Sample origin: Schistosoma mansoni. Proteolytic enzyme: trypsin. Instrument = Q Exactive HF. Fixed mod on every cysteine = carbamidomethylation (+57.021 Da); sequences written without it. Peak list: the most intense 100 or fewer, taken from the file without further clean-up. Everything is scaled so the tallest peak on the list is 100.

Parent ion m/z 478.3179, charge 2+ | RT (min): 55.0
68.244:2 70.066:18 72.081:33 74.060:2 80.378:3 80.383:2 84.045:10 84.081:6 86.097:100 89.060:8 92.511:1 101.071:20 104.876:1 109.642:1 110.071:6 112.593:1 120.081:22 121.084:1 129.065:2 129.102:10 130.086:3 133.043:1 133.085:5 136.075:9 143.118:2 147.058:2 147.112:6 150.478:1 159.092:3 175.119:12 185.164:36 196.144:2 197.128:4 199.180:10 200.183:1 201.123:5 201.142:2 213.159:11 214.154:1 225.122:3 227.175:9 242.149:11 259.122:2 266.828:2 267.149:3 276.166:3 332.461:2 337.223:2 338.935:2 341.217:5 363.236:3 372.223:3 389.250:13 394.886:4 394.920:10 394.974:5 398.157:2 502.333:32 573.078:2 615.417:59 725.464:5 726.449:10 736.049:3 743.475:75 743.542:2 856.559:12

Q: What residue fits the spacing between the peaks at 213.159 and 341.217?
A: The gap amounts to 128.058; the matching residue is glutamine (Q) at residue mass 128.059.

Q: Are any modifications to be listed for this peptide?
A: No modification to report.

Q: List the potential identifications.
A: VLQILLTR [0.99]

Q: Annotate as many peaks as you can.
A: 72.081: immonium V | 74.060: immonium T | 84.045: immonium Q-NH3 | 86.097: immonium L/I | 101.071: immonium Q | 175.119: y1 | 185.164: a2 | 199.180: internal-IL-CO | 200.183: internal-IL-CO 13C | 213.159: b2 | 214.154: internal-LQ-CO | 227.175: internal-IL | 242.149: internal-LQ | 276.166: y2 | 341.217: b3 | 363.236: y6-H2O++ | 372.223: y3-NH3 | 389.250: y3 | 502.333: y4 | 615.417: y5 | 725.464: y6-H2O | 726.449: y6-NH3 | 743.475: y6 | 856.559: y7

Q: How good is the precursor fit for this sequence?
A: The expected m/z is 478.3186, making the error -1.4 ppm.

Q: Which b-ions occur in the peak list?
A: b2 and b3.